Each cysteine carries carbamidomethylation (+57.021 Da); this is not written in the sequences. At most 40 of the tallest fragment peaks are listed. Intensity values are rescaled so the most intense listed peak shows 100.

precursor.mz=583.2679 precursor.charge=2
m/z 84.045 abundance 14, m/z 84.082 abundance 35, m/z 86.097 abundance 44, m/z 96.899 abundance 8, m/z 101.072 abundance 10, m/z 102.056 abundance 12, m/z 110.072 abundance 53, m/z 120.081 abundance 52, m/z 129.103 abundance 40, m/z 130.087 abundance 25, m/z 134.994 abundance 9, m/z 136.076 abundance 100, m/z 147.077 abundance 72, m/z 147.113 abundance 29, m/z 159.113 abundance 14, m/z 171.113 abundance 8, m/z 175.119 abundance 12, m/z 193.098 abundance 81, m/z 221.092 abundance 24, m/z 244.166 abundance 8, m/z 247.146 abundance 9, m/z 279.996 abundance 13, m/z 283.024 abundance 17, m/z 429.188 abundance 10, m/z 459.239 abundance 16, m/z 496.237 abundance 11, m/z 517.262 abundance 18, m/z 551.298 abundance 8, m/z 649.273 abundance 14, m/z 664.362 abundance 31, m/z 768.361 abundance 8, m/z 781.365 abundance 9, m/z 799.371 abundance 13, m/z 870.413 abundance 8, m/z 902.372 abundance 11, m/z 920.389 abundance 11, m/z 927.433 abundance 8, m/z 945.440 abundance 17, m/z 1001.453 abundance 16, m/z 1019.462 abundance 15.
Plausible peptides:
1) GYSFGHPSSVAG (70%)
Observed mass: 1164.521 Da
Annotation: 110.07 imm. H | 120.08 imm. F | 136.08 imm. Y | 147.08 y2 | 171.11 VA internal | 193.10 a2 | 221.09 b2 | 429.19 SFGH internal | 517.26 y6 | 649.27 b6 | 902.37 b9-H2O | 920.39 b9 | 927.43 y10-H2O | 945.44 y10 | 1001.45 b10-H2O | 1019.46 b10

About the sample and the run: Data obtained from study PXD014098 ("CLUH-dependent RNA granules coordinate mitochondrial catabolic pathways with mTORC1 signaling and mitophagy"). Material from Mus musculus was analysed. The sample: material: primary hepatocytes; genotype: liver-specific Cluh knockout. Digest: trypsin. Instrument = Q Exactive; fragmentation = HCD.